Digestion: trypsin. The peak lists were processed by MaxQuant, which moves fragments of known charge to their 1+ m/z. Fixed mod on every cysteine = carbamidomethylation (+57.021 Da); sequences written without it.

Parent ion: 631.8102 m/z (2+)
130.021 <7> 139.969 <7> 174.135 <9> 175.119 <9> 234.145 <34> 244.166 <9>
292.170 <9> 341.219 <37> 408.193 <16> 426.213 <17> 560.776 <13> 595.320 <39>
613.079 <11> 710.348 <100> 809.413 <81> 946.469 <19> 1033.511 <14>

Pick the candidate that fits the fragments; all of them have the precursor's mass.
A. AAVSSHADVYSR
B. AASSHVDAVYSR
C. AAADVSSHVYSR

B - AASSHVDAVYSR.

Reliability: firm
Ions assigned:
| m/z | ion |
|---|---|
| 175.119 | y(1) |
| 408.193 | y(3)-NH3 |
| 560.776 | y(10)++ |
| 595.320 | y(5) |
| 710.348 | y(6) |
| 809.413 | y(7) |
| 946.469 | y(8) |
| 1033.511 | y(9) |